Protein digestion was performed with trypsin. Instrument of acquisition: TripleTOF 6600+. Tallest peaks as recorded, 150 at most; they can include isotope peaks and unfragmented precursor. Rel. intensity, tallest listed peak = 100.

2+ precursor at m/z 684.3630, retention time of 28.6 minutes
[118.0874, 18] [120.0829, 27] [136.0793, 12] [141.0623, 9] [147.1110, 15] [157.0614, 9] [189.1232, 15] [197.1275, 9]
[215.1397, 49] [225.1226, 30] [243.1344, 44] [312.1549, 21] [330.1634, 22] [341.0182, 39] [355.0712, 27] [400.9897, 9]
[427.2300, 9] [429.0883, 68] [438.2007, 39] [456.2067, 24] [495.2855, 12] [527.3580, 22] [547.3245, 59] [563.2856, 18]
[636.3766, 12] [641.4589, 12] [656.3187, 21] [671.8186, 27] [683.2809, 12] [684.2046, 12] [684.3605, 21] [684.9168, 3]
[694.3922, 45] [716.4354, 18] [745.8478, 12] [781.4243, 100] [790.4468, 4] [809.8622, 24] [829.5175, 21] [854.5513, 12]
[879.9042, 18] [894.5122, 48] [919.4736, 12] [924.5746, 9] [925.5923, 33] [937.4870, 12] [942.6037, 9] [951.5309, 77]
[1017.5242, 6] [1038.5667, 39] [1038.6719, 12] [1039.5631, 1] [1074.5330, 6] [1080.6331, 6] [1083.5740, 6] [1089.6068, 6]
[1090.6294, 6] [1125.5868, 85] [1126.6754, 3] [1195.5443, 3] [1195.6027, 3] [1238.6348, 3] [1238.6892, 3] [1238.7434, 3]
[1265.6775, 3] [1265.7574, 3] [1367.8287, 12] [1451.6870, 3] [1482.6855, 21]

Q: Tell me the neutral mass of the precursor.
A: 1366.711 Da, where the mass equals 2 times (m/z − 1.00728).

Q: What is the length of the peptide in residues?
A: Residues: 13.

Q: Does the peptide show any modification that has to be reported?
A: No modification to report.

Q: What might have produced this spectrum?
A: ELSSGLSFPVGFK [99%]

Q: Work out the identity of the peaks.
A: immonium F (120.0829) | y1 (147.1110) | int(PV) (197.1275) | a2 (215.1397) | b2-H2O (225.1226) | b2 (243.1344) | b3-H2O (312.1549) | b3 (330.1634) | b5-H2O (456.2067) | y5 (547.3245) | b7-H2O (656.3187) | precursor(2+) (684.3605) | y6 (694.3922) | y7 (781.4243) | y8 (894.5122) | y9 (951.5309) | b10 (1017.5242) | y10 (1038.5667) | y10 isotope (1039.5631) | b11 (1074.5330) | y11 (1125.5868) | y12 (1238.6892)

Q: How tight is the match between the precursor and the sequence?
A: Theoretical m/z = 684.3639, thus error = -1.3 ppm.

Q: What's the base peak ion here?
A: The peak at m/z 781.4243 is assigned to y7, which represents the last 7 residues (SFPVGFK), charge 1+.

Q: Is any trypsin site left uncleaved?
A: The peptide contains none.

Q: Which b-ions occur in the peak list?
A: b2, b3, b10 and b11.